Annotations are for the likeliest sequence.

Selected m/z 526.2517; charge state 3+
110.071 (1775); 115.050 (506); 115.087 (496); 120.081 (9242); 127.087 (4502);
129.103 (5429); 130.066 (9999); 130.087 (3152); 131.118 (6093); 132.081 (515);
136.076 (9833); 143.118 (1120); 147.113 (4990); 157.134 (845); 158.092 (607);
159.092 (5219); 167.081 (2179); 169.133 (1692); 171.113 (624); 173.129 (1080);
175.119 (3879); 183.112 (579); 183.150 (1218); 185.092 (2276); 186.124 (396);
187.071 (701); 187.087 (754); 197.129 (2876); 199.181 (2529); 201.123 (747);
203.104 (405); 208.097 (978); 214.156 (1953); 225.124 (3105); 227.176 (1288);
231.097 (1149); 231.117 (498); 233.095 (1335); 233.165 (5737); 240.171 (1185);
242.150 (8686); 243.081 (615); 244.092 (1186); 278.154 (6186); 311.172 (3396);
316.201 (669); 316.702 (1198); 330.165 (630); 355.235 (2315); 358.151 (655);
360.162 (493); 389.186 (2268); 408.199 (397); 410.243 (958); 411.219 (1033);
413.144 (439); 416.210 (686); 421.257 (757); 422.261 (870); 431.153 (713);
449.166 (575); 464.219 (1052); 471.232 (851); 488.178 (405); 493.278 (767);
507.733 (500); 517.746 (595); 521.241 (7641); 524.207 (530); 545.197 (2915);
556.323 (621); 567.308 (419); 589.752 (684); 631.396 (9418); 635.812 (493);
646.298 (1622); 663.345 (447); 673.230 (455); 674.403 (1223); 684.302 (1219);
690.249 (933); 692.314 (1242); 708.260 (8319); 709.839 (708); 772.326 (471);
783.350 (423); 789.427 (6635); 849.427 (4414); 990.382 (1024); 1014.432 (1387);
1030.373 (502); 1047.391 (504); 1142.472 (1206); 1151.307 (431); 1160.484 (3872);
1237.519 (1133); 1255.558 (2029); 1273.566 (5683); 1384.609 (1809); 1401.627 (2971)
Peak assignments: y1 +K = 147.113, y2 +M = 278.154, y3 +E[Cation:Al] = 431.153, y4 +G = 488.178, y5 +G = 545.197, y6 +Y = 708.260, b2 +IQ = 242.150, b3 +L = 355.235, y1-H2O = 129.103, y1-NH3 = 130.087, y3-H2O = 413.144, y6-H2O = 690.249, b2-NH3 = 225.124, a2 = 214.156, Y immonium = 136.076, W immonium = 159.092
Candidate: IQLIGGTWYGGEMK with an aluminium ion in place of three protons (+23.958 Da) (unlocalised)
Posterior probability: 0.90
Neutral mass: 1575.733 Da

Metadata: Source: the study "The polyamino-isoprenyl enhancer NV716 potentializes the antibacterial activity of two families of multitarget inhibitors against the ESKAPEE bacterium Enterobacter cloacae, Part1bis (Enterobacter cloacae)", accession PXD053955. The sample was prepared from Enterobacter cloacae. Sample details: strain: ATCC 23355; material: cell lysate; extract: streptavidin enrichment of click-labelled proteins. Proteins were subjected to digestion with trypsin. Instrument | Q Exactive Plus. Processing: isotope clusters collapsed and converted to charge 1; other peaks left as measured.